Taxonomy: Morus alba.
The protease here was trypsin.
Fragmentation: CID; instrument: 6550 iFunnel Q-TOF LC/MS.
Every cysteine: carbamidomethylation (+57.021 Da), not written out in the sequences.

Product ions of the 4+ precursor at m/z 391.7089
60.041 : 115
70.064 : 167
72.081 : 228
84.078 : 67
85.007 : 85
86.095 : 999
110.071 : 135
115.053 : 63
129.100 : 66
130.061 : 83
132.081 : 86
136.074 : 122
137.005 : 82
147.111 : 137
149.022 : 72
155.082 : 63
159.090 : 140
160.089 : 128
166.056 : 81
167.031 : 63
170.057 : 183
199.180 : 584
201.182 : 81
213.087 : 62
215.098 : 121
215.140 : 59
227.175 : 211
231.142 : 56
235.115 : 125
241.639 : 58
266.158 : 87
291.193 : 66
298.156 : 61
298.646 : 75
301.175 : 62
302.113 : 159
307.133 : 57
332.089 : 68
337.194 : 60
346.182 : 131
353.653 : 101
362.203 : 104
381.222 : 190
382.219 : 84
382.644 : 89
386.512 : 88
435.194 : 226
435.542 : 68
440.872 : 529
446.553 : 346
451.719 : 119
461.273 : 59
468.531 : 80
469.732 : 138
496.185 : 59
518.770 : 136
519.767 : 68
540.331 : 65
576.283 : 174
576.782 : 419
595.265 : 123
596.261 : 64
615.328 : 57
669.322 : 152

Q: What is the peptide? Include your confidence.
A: IIWDVGHQAYPHK, near certain

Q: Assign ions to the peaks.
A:
- 147.111: y1
- 381.222: y3
- 615.328: y5
- 518.770: y9(2+)
- 346.182: y9(3+)
- 576.283: y10(2+)
- 669.322: y11(2+)
- 446.553: y11(3+)
- 227.175: b2
- 199.180: a2
- 302.113: WD internal
- 70.064: immonium P
- 72.081: immonium V
- 86.095: immonium L/I
- 110.071: immonium H
- 136.074: immonium Y
- 159.090: immonium W

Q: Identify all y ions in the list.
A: y1, y3, y5, y9, y10 and y11.

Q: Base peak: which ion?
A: The peak at m/z 86.095 is immonium L/I: the immonium ion of leucine or isoleucine.

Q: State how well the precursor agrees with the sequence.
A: m/z calculated: 391.7071. Resulting error: +4.5 ppm.